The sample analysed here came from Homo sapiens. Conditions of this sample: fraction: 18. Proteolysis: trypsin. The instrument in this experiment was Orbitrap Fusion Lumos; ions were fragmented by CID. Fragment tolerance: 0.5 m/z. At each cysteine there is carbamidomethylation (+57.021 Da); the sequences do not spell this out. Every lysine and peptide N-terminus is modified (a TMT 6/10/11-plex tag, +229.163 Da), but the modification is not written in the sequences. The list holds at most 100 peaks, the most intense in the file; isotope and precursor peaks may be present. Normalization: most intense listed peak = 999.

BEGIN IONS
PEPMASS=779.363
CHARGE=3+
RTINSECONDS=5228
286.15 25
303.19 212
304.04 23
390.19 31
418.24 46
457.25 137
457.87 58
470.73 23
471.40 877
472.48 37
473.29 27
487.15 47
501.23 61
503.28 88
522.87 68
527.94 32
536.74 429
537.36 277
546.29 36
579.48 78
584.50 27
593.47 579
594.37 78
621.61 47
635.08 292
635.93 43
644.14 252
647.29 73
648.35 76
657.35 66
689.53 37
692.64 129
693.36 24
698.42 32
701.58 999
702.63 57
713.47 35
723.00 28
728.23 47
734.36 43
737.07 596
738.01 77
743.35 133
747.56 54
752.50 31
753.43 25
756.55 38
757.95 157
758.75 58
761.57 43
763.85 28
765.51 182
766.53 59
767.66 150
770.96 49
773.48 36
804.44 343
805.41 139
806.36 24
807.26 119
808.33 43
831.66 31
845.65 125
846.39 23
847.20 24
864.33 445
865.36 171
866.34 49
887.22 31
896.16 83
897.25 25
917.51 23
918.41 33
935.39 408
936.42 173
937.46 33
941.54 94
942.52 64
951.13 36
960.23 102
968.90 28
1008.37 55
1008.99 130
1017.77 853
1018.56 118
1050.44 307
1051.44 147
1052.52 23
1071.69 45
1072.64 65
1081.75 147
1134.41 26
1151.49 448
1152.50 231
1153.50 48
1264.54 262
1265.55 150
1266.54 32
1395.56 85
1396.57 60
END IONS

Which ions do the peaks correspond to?
303.19 [y2] | 418.24 [y3] | 546.29 [y4] | 647.29 [y5] | 807.26 [y6] | 864.33 [y7] | 935.39 [y8] | 1050.44 [y9] | 1151.49 [y10] | 1264.54 [y11] | 1395.56 [y12] | 698.42 [y12^2] | 390.19 [b1] | 503.28 [b2] | 657.35 [b4] | 804.44 [b5] | 941.54 [b6] | 471.40 [b6^2] | 536.74 [b7^2] | 593.47 [b8^2] | 701.58 [b10^2] | 737.07 [b11^2] | 765.51 [b12^2] | 845.65 [b13^2] | 896.16 [b14^2] | 960.23 [b15^2] | 1017.77 [b16^2] | 1081.75 [b17^2] | 286.15 [y2-17] | 846.39 [y7-18] | 918.41 [y8-17] | 757.95 [y13-18^2] | 635.08 [b9-18^2] | 692.64 [b10-18^2] | 805.41 [b5 13C] | 808.33 [y6 13C] | 865.36 [y7 13C] | 936.42 [y8 13C] | 942.52 [b6 13C] | 1051.44 [y9 13C] | 1152.50 [y10 13C] | 1265.55 [y11 13C] | 1396.57 [y12 13C]

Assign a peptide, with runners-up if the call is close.
CLPGFHMLTDAGCTQDQR (almost certain, 99%)

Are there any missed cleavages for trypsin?
No.

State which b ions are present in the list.
b1, b2, b4, b5, b6, b7, b8, b10, b11, b12, b13, b14, b15, b16 and b17.

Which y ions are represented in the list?
y2, y3, y4, y5, y6, y7, y8, y9, y10, y11 and y12.

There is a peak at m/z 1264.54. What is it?
Peak m/z 1264.54 -> y11: the last 11 residues (LTDAGCTQDQR), charge 1+.